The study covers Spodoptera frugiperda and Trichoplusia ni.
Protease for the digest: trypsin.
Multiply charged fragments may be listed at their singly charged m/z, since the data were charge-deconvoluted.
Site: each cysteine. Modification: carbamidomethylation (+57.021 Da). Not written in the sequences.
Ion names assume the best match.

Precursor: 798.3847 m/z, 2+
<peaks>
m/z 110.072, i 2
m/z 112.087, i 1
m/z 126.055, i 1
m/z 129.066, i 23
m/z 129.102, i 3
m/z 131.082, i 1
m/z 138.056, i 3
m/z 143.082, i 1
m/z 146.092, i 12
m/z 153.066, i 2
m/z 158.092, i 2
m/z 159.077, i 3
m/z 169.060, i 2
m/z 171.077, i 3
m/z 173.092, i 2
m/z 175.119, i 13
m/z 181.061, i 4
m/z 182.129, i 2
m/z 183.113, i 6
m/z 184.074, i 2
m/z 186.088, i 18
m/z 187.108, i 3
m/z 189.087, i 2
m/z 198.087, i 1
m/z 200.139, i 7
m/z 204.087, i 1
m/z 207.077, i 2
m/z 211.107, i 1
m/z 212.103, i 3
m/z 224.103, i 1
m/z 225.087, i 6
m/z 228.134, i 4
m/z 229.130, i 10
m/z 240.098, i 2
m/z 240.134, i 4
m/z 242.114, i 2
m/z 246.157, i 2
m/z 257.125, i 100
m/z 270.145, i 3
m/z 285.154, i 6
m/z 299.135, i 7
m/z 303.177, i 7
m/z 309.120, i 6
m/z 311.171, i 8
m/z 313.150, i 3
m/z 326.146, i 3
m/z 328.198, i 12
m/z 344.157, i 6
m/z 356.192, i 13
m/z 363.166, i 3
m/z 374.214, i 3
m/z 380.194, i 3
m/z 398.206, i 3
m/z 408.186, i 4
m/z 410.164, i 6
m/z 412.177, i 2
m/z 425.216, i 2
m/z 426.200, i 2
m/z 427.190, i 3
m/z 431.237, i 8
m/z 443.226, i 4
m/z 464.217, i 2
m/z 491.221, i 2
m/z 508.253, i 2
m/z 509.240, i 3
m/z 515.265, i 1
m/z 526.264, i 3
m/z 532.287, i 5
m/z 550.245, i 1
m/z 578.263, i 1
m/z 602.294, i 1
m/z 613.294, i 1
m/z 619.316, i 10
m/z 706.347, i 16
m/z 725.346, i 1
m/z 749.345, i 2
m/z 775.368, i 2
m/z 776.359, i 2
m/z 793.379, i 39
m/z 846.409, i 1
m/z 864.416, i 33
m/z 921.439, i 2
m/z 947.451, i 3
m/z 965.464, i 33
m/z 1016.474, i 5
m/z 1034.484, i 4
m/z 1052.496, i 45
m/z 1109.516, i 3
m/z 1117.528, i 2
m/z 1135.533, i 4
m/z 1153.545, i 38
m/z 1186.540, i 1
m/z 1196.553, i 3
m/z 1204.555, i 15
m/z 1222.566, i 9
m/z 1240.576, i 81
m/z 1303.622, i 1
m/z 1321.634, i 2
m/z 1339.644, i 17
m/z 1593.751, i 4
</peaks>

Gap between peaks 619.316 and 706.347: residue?
The two peaks differ by 87.031; this matches serine (S), residue mass 87.032.

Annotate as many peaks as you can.
175.119: y1 +R; 246.157: y2 +A; 303.177: y3 +G; 374.214: y4 +A; 431.237: y5 +G; 532.287: y6 +T; 619.316: y7 +S; 706.347: y8 +S; 793.379: y9 +S; 864.416: y10 +A; 965.464: y11 +T; 1052.496: y12 +S; 1153.545: y13 +T; 1240.576: y14 +S; 1339.644: y15 +V; 129.066: b2 +AG; 257.125: b3 +Q; 356.192: b4 +V; 443.226: b5 +S; 1222.566: b14; 158.092: y1-NH3; 602.294: y7-NH3; 775.368: y9-H2O; 776.359: y9-NH3; 846.409: y10-H2O; 947.451: y11-H2O; 1034.484: y12-H2O; 1135.533: y13-H2O; 1321.634: y15-H2O; 725.346: y16-H2O²⁺; 240.098: b3-NH3; 425.216: b5-H2O; 426.200: b5-NH3; 526.264: b6-H2O; 613.294: b7-H2O; 1204.555: b14-H2O; 229.130: a3; 328.198: a4; 131.082: internal AS-CO; 159.077: internal AS; 171.077: internal ST-H2O; 173.092: internal TA; 186.088: internal GQ; 187.108: internal VS; 189.087: internal ST; 200.139: internal QV-CO; 228.134: internal QV; 285.154: internal GQV; 112.087: imm(R-NH3)

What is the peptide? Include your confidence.
AGQVSTSTASSSTGAGAR (confident, 99%)

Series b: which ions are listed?
b2, b3, b4, b5 and b14.